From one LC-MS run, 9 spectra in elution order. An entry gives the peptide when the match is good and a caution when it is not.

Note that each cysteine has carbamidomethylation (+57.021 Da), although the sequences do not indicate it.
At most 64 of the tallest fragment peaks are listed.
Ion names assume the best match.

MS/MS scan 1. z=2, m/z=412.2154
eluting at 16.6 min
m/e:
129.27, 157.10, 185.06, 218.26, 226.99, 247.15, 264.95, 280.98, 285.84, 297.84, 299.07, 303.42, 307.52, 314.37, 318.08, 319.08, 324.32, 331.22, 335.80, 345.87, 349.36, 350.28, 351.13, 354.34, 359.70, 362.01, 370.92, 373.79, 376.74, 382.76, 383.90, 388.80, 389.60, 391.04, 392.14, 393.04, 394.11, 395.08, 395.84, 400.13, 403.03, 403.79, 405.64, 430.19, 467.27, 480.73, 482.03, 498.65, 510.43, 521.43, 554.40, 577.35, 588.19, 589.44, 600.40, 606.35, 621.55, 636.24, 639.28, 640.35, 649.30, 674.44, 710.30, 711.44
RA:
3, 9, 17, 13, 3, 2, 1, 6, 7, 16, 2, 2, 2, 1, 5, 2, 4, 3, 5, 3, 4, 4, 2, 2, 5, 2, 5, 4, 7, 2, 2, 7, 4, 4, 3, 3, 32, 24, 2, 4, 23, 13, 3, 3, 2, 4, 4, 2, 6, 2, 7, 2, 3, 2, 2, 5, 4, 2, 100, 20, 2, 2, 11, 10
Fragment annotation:
157.10,a2+
185.06,b2+
218.26,y2+
403.03,prec-H2O++
606.35,b5+
639.28,y5+
640.35,y5+ isotope
710.30,y6+
Rank 1: LAEYEAK (about even)

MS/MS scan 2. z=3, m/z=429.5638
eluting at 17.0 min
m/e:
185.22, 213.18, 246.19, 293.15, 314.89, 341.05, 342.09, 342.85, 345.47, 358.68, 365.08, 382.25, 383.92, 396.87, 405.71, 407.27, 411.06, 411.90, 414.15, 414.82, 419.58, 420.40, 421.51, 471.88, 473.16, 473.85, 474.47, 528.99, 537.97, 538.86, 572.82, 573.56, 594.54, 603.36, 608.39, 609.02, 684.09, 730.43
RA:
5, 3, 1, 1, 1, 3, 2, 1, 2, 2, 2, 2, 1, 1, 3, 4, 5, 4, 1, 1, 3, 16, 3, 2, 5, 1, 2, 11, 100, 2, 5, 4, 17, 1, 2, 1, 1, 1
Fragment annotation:
185.22,a2+
213.18,b2+
345.47,y3+
407.27,b7++
471.88,b8++
474.47,y4+
528.99,y9-H2O++
537.97,y9++
594.54,y10++
Rank 1: VIERGEEEVAR (almost certain)
Elemental formula: C53H91N17O20
Error: +5.4 ppm
Order taken from the database: E3-E7, V9-R11

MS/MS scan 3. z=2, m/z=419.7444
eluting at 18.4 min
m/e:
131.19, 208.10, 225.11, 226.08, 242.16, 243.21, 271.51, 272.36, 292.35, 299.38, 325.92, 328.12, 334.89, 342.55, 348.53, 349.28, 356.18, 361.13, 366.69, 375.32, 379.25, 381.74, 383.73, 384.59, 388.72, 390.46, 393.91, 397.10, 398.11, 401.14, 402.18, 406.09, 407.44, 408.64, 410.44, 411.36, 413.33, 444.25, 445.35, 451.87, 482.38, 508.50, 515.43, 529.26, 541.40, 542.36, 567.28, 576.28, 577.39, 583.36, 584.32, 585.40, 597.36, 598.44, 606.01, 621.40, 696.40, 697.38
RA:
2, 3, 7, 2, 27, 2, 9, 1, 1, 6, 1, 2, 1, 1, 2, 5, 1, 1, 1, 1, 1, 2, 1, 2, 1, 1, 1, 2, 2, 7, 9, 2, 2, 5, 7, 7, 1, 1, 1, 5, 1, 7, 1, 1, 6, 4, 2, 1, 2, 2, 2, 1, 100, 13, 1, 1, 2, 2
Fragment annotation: no ion series assigned
Rank 1: no peptide assigned

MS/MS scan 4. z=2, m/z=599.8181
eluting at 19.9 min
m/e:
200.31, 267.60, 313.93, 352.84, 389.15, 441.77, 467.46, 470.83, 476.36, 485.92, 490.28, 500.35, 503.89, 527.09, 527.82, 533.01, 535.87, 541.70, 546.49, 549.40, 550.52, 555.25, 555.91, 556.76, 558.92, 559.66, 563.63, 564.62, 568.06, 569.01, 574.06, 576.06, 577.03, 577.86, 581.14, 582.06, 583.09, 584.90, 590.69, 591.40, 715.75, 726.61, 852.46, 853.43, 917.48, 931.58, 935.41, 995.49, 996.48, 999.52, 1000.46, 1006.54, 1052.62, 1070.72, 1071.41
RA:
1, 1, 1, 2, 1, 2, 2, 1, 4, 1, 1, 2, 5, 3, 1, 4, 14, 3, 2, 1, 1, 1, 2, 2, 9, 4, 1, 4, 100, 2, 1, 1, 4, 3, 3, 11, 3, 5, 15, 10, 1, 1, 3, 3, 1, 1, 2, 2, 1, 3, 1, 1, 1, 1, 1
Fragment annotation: no ion series assigned
Rank 1: no confident match

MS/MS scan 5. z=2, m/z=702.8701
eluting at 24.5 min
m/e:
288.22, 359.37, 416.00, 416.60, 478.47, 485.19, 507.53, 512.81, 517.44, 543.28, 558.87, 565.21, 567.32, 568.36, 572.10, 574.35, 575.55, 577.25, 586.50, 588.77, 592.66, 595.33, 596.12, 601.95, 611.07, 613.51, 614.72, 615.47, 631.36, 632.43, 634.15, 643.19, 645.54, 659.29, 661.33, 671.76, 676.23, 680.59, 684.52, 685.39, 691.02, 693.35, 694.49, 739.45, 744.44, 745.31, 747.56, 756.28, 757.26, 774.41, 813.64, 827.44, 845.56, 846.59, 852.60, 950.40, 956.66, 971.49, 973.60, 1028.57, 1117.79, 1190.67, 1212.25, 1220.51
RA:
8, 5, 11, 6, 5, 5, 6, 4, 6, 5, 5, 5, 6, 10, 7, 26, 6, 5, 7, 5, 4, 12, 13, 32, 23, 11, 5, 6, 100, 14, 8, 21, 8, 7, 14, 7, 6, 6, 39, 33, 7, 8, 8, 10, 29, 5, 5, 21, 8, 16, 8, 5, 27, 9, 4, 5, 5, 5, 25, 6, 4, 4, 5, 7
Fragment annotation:
288.22,y2+
359.37,y3+
517.44,y5+
543.28,b5-NH3+
567.32,y11++
574.35,y6+
575.55,y6+ isotope
601.95,y12-H2O++
611.07,y12++
631.36,y7+
632.43,y7+ isotope
643.19,b6-H2O+
661.33,b6+
744.44,y8+
745.31,y8+ isotope
774.41,b7+
827.44,y9-H2O+
845.56,y9+
846.59,y9+ isotope
971.49,b10-H2O+
973.60,y10+
1028.57,b11-H2O+
Rank 1: IASCQTLGGTGALR (almost certain)
Elemental formula: C57H101N19O20S
Error: +4.7 ppm
Order taken from the database: I1-A2, T10-G11, L13-R14

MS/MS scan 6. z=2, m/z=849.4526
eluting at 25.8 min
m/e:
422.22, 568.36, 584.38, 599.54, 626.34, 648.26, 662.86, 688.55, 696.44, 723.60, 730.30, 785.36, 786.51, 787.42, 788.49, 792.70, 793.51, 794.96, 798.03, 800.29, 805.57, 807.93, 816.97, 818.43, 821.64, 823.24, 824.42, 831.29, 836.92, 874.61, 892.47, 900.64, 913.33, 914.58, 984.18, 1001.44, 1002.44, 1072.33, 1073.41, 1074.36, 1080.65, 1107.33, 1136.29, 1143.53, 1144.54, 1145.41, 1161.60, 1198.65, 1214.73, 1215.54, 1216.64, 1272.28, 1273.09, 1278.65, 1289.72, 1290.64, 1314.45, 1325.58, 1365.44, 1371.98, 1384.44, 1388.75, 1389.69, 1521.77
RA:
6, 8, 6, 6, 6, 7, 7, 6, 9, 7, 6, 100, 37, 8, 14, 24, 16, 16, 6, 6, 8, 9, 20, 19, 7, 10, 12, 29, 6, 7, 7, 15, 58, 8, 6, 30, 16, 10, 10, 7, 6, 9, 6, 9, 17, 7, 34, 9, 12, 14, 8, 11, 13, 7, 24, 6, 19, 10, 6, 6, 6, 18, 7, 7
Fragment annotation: no ion series assigned
Rank 1: no confident match

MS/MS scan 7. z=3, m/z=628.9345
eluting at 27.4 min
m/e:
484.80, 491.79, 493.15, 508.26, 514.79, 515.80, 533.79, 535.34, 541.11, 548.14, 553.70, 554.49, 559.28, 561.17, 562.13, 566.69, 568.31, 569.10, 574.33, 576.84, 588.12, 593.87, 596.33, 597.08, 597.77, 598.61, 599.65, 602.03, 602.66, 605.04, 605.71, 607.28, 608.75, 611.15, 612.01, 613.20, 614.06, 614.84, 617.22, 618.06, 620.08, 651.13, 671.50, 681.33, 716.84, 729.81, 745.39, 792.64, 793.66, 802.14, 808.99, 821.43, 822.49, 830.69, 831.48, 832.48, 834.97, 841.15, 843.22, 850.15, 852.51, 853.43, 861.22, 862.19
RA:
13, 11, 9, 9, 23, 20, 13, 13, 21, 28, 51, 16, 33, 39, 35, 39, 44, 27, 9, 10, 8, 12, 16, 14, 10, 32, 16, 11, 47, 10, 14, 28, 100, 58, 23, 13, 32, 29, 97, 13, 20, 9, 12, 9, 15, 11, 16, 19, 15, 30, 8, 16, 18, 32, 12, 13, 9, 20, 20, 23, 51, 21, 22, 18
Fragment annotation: no ion series assigned
Rank 1: no confident match

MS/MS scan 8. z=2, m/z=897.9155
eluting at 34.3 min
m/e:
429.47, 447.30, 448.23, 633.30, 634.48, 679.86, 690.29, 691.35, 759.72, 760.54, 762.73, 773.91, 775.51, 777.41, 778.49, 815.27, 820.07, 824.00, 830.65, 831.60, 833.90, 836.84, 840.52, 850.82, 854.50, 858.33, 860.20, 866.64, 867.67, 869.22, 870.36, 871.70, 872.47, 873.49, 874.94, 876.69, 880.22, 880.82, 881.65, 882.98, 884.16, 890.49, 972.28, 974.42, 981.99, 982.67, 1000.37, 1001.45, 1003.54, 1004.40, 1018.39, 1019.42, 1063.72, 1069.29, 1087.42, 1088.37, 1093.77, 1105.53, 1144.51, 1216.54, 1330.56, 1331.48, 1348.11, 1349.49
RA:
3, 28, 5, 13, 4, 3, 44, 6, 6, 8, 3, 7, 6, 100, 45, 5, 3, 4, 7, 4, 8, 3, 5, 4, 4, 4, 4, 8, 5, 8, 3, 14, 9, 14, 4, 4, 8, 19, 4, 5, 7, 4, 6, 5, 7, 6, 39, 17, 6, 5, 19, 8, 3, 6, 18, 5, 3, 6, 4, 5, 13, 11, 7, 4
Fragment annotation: no ion series assigned
Rank 1: not identified

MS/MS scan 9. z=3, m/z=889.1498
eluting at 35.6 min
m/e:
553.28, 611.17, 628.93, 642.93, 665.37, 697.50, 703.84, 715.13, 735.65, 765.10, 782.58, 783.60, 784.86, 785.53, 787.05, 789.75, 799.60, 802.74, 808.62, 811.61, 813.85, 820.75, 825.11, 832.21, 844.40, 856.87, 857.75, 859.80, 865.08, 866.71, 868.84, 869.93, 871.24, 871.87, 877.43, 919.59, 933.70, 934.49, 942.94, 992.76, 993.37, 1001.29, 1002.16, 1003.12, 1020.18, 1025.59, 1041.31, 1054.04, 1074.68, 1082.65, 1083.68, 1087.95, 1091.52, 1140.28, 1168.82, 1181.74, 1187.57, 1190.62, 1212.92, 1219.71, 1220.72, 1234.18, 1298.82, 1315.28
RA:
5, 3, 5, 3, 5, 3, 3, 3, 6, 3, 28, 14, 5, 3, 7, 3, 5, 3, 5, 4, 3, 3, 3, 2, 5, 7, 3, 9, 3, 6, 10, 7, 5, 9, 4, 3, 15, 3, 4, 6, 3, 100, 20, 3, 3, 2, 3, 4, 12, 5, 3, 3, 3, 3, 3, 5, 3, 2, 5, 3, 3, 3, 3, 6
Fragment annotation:
665.37,b6+
782.58,y7+
783.60,y7+ isotope
933.70,b18-H2O++
1001.29,y19++
1025.59,y9+
1074.68,y20++
1082.65,y10+
1083.68,y10+ isotope
1168.82,y22++
1181.74,y11+
Rank 1: IESTSFPPPAKLESVGNEPGLQVLR (highly likely)
Elemental formula: C119H193N31O38
Error: +5.7 ppm
Order taken from the database: I1-S3, T4-S5, P7-S14, N17-E18, P19-R25

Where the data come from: Source organism: Trypanosoma brucei. Sample conditions: material: cell lysate; treatment: affinity pull-down with TbUMSBP2 bait; extract: high-salt eluate, SDS-PAGE gel band, tryptic digest. Protease: trypsin. Instrument: LTQ Orbitrap; fragmentation: CID. MS2 resolution: low (0.5 m/z tolerance).